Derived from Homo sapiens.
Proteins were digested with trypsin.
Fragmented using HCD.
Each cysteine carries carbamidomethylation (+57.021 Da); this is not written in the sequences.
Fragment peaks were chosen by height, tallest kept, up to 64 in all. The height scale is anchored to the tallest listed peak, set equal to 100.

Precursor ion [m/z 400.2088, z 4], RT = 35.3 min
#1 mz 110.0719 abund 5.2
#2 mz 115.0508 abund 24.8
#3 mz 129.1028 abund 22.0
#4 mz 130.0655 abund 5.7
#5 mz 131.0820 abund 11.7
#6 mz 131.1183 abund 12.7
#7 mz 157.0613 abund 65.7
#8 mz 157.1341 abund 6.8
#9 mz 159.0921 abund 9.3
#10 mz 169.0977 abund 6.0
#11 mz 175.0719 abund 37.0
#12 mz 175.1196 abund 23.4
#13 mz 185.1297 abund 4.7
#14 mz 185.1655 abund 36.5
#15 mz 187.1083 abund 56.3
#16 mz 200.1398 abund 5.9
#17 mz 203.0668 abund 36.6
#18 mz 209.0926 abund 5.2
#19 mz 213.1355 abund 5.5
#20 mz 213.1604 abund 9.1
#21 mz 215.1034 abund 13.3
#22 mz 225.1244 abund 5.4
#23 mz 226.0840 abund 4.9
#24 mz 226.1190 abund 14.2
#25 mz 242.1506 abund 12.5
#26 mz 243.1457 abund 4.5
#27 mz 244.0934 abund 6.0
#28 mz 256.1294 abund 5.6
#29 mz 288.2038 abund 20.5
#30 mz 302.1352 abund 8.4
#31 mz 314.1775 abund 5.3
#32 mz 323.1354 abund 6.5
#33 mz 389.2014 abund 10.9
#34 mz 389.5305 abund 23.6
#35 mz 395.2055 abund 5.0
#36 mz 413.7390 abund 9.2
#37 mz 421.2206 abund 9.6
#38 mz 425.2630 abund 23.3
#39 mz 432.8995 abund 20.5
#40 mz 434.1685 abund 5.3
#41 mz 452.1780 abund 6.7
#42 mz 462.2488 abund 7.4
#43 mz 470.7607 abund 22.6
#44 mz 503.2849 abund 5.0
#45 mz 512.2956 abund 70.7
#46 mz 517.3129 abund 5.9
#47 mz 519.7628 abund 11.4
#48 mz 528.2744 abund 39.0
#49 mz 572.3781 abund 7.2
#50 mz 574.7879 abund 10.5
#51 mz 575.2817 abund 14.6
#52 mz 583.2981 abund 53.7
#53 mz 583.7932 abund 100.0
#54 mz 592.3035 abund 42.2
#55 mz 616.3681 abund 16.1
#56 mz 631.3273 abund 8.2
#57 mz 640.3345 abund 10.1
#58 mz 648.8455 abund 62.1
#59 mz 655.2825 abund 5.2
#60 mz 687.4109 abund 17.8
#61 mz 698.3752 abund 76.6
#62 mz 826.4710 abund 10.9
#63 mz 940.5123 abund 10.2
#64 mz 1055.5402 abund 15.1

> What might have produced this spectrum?
SDVLQDNKWSHLR
Match probability: 0.99

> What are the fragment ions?
110.0719 [immonium H] | 159.0921 [immonium W] | 175.0719 [a2] | 175.1196 [y1] | 185.1655 [internal-VL-28] | 187.1083 [internal-DV-28] | 203.0668 [b2] | 213.1355 [y3^2] | 213.1604 [internal-VL] | 215.1034 [internal-DV] | 242.1506 [internal-LQ] | 243.1457 [internal-NK] | 244.0934 [internal-QD] | 288.2038 [y2] | 302.1352 [b3] | 314.1775 [y7^3] | 395.2055 [y9^3] | 413.7390 [y6^2] | 425.2630 [y3] | 432.8995 [y10^3] | 462.2488 [y7-17^2] | 470.7607 [y7^2] | 512.2956 [y4] | 519.7628 [y8-17^2] | 528.2744 [y8^2] | 583.2981 [y9-18^2] | 583.7932 [y9-17^2] | 592.3035 [y9^2] | 640.3345 [y10-17^2] | 648.8455 [y10^2] | 698.3752 [y5] | 826.4710 [y6] | 940.5123 [y7] | 1055.5402 [y8]

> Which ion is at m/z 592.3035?
The ion y9^2 accounts for m/z 592.3035: the last 9 residues (QDNKWSHLR), charge 2+.